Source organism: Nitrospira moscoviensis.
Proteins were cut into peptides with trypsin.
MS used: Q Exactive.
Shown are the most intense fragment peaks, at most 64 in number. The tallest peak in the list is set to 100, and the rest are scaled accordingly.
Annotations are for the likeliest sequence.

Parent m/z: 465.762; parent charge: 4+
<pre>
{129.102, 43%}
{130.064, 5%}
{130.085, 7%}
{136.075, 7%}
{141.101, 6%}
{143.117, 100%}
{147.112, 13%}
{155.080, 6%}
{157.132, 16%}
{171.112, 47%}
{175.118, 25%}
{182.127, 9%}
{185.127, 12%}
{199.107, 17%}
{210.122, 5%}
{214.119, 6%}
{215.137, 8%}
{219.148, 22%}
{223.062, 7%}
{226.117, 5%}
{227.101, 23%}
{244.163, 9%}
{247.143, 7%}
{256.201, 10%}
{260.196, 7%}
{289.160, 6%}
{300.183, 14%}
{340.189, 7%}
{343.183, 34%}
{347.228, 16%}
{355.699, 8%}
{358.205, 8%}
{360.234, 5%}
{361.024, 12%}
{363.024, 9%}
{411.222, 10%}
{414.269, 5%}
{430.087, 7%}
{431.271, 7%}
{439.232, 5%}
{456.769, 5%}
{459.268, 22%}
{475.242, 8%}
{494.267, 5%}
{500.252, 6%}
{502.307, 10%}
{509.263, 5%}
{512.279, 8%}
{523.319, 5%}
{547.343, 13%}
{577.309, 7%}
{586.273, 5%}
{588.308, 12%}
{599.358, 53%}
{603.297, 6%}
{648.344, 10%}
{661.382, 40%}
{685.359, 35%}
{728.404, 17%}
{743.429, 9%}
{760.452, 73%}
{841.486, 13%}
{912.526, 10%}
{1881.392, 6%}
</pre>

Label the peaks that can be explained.
* 175.118 = y1
* 360.234 = y3
* 431.271 = y4
* 502.307 = y5
* 599.358 = y6
* 300.183 = y6(2+)
* 728.404 = y7
* 841.486 = y8
* 912.526 = y9
* 456.769 = y9(2+)
* 358.205 = b3
* 512.279 = b5
* 355.699 = y7-H2O(2+)
* 494.267 = b5-H2O

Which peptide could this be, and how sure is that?
TKQPGPPELAIEPAAGKR
Posterior probability: 0.99